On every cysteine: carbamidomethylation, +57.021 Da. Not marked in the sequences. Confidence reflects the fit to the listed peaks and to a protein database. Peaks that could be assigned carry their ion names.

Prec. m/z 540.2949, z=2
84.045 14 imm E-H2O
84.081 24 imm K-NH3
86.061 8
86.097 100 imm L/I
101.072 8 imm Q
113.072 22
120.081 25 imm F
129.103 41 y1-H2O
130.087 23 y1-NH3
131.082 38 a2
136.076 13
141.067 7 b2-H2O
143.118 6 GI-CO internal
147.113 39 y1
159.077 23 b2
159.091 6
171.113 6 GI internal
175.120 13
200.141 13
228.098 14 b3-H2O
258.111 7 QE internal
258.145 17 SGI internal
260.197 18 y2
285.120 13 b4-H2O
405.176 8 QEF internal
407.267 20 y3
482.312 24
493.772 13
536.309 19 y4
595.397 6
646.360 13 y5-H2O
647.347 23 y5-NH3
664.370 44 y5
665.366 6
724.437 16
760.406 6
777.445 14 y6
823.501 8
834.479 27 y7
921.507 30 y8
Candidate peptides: {"GTSGIQEFLK": "90%"}
Elemental formula: C48H78N12O16; Calculated monoisotopic mass: 1078.5659 Da; Precursor error: +8.7 ppm; Backbone bonds with an ion: 8 of 9; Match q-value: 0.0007; Source protein: Flavin-containing monooxygenase (BJF96_g6450, A0A2J8D2F2); Protein positions: 84-93; Order not shown by the fragments: G1-T2

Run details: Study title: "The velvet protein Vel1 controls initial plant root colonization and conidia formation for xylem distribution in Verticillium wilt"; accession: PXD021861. Organism: Verticillium dahliae JR2. Sample conditions: strain: JR2; material: vegetative mycelium; medium: potato dextrose medium; time: 72 h growth; extract: GFP-Trap affinity pull-down eluate. Proteolysis was carried out with trypsin. Acquired on Q Exactive HF with HCD.